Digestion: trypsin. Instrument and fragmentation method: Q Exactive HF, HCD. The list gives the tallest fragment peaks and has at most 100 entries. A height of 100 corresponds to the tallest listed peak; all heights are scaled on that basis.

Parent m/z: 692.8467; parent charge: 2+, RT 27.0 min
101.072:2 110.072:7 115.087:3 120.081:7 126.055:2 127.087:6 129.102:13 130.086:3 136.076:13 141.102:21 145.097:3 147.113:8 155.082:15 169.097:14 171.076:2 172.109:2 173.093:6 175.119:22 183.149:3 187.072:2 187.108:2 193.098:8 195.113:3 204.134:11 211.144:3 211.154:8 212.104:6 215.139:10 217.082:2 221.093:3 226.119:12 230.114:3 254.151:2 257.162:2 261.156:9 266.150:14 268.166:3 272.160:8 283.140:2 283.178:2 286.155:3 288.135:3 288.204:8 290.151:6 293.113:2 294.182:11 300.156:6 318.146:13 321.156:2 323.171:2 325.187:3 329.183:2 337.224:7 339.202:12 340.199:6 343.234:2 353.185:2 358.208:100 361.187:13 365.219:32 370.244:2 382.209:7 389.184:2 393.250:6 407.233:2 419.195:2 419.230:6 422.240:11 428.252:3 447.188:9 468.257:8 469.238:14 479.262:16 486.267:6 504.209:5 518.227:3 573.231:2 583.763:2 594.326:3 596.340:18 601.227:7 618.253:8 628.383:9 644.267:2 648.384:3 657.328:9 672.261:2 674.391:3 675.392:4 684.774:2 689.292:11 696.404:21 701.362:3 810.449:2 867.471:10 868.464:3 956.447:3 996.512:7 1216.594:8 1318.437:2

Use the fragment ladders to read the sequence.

For precursor m/z 692.8467 and charge 2+: neutral mass 1383.679 Da.

y ladder as read from the C-terminus, with water plus a proton (19.018) as the base:
y1 147.113: +128.095 = K
y2 204.134: +57.021 = G
y3 261.156: +57.022 = G
y4 358.208: +97.052 = P
y5 486.267: +128.059 = Q
y7 696.404: +210.137 = tentatively L/I + P, order unknown
y8 810.449: +114.045 = N
y9 867.471: +57.022 = G
y10 996.512: +129.041 = E
y12 1216.594: +220.082 = tentatively G + Y, order unknown
Beyond the last y ion, up to the whole peptide (MH+): 168.09 = tentatively A + P, order unknown

Start at 1.007 (a proton) and follow the b series from the N-terminus:
b2 169.097: +168.090 = tentatively A + P, order unknown
b3 226.119: +57.022 = G
b4 389.184: +163.065 = Y
b5 518.227: +129.043 = E
b7 689.292: +171.065 = tentatively G + N, order unknown

Together the steps give [gap 168.090]GYEGN[gap 210.137]QPGGK, with each open stretch written as its mass.

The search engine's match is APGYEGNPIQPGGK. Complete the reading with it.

Gap 168.090 -> AP (168.090)
Gap 210.137 -> PI (210.137)
Peptide mass: 1383.678 Da (calculated).

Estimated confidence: confident, 99%
Interpreted peaks:
147.113 y1
204.134 y2
261.156 y3
358.208 y4
486.267 y5
696.404 y7
810.449 y8
867.471 y9
996.512 y10
1216.594 y12
657.328 y13++
169.097 b2
226.119 b3
389.184 b4
518.227 b5
689.292 b7
129.102 y1-H2O
130.086 y1-NH3
187.108 y2-NH3
340.199 y4-H2O
469.238 y5-NH3
672.261 b7-NH3
141.102 a2
361.187 a4
212.104 int PGG
283.140 int QPG
318.146 int PGY
325.187 int NPI
339.202 int PIQ
382.209 int GNPI
447.188 int PGYE
504.209 int PGYEG
618.253 int PGYEGN
101.072 imm(Q)
136.076 imm(Y)